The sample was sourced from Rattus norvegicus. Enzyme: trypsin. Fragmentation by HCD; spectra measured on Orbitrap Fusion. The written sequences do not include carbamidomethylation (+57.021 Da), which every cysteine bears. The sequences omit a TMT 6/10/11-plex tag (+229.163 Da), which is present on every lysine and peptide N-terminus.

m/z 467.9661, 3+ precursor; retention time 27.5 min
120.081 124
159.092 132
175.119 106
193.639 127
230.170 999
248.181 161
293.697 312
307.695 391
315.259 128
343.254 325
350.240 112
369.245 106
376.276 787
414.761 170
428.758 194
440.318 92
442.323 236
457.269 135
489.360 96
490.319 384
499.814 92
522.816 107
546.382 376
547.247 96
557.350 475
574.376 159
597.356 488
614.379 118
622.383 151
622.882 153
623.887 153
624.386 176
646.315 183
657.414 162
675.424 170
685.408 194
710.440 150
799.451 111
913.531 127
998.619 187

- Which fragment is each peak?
  whole tag at 230.170, y1 at 376.276, b3-NH3 at 597.356, b3++ at 307.695, y3 at 546.382, b5++ at 428.758, y4 at 675.424, y4-H2O at 657.414, b4-NH3 at 710.440, b6++ at 457.269, b1++ at 193.639, b6 at 913.531, b3 at 614.379, y2 at 489.360

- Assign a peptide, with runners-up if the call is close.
  RVELEGLK (0.99)

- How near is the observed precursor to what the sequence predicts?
  Using the theoretical m/z of 467.9658, one obtains an error of +0.6 ppm.